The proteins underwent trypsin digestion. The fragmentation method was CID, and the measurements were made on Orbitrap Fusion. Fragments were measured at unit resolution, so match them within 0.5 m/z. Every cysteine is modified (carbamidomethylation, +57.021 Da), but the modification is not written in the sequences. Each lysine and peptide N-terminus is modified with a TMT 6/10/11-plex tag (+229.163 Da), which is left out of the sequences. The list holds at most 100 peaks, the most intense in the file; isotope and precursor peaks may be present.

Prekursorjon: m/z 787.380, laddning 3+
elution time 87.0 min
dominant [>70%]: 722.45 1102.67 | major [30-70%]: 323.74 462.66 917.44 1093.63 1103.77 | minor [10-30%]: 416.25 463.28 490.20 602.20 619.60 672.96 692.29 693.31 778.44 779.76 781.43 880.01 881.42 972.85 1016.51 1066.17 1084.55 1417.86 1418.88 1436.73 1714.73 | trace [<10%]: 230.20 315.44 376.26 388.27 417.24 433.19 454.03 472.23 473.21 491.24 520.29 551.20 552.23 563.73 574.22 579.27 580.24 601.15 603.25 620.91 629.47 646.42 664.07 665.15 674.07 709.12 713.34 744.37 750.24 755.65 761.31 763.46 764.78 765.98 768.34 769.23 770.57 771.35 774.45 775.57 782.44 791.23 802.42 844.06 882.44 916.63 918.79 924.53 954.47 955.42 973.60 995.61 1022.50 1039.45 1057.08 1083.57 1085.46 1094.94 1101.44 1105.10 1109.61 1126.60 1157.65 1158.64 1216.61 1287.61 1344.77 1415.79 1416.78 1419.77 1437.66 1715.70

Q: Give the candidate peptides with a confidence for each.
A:
1) WGEAEDVSMSDYDNKR (prob. 99%)

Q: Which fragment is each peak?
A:
y10 2+ 722.45
y5 2+ 462.66
b6 917.44
y3 2+ 323.74
b15 2+ 1093.63
b11 1436.73
y13 2+ 880.01
y15 2+ 972.85
b3 602.20
y9 2+ 672.96
b1 416.25
b15-H2O 2+ 1084.55
y11 2+ 779.76
b7 1016.51
b13 1714.73
precursor-H2O 3+ 781.43
y8 2+ or y3-NH3 629.47
b5 802.42
y5 924.53
b13 13C 1715.70
y9 1344.77
b11 13C 1437.66
y3 646.42
y7 1126.60
a1 388.27
y6 1039.45
y7-NH3 1109.61
b8 2+ 552.23
b1 13C 417.24
y6-NH3 1022.50
b3 13C 603.25
b9-H2O 1216.61

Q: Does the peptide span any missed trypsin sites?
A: 1 in total, after K15.

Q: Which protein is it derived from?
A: Polymer-forming cytoskeletal family protein (PAPYR_5261, A0ABQ8UQI2), residues 92 to 107.